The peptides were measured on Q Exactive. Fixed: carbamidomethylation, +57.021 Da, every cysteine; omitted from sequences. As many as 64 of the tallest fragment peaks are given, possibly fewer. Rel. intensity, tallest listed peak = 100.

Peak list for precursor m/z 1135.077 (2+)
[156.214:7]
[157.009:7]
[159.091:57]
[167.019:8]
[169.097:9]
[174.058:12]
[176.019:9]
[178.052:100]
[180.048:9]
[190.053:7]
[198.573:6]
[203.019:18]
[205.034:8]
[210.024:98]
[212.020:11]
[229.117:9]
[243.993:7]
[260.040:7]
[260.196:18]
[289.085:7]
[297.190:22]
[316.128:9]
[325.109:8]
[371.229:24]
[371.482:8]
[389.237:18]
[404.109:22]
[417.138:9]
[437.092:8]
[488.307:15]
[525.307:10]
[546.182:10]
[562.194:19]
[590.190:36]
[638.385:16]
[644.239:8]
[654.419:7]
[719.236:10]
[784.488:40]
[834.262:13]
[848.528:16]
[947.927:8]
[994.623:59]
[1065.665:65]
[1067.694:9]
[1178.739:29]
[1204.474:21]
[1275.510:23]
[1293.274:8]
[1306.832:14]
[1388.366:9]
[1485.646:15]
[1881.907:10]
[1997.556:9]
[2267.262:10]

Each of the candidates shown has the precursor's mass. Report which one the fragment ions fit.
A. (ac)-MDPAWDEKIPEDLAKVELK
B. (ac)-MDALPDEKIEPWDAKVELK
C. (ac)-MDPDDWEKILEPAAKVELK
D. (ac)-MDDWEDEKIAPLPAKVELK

D fits best.

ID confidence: high, 99%
Assignments: imm W = 159.091, internal-AP = 169.097, b1 = 174.058, internal-VE = 229.117, y2 = 260.196, b2 = 289.085, internal-PAK = 297.190, internal-WE = 316.128, y3-H2O = 371.229, y3 = 389.237, b3 = 404.109, internal-DDW = 417.138, y4 = 488.307, internal-PAKVE = 525.307, internal-DDWE = 546.182, a4 = 562.194, b4 = 590.190, internal-PAKVEL = 638.385, b5 = 719.236, y7 = 784.488, b6 = 834.262, y9 = 994.623, y10 = 1065.665, y11 = 1178.739, b9 = 1204.474, b10 = 1275.510, y12 = 1306.832, b12 = 1485.646